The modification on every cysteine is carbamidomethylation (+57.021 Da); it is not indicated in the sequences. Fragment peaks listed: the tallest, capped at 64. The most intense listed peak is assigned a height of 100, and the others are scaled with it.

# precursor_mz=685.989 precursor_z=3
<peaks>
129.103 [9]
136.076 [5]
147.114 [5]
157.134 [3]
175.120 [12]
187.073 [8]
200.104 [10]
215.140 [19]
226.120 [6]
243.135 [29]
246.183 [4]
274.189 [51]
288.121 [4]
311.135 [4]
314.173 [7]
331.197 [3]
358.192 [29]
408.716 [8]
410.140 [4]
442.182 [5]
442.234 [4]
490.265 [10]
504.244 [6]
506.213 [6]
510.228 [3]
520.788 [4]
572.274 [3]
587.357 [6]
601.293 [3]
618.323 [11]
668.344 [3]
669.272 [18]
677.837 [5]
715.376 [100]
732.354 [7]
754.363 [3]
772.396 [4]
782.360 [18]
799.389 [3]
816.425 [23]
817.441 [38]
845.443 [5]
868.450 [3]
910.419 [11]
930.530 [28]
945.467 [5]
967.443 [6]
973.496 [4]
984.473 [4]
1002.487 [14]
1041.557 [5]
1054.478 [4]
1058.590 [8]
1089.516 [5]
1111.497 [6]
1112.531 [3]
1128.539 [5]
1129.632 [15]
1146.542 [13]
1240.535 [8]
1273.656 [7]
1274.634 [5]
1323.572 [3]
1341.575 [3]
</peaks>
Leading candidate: KMMDYLQGSGETPQTDVR (99%)
PTMs: none; Chemical formula: C85H138N24O31S2; Intensity explained: 60%; Bond coverage: 13 of 17; From protein: Neutral alpha-glucosidase AB (GANAB, Q14697); Observed mass: 2054.945 Da
Marked peaks: 715.376: y6+ | 274.189: y2+ | 358.192: y6++ | 816.425: y7+ | 782.360: b6+ | 669.272: b5+ | 1002.487: y9+ | 1146.542: y11+ | 175.120: y1+ | 618.323: y5+ | 910.419: b7+ | 490.265: y4+ | 187.073: int. GE | 1240.535: b11+ | 408.716: y7++ | 506.213: b4+ | 1111.497: b10+ | 226.120: int. PQ | 967.443: b8+ | 1128.539: y11-H2O+ | 945.467: y8+ | 1089.516: y10+ | 136.076: Y immonium | 288.121: int. GET | 410.140: int. MDY | 1054.478: b9+ | 984.473: y9-H2O+ | 1341.575: b12+ | 1323.572: b12-H2O+ | 601.293: y5-NH3+ | 754.363: a6+

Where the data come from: Organism(s): Homo sapiens. Which fragmentation method? HCD.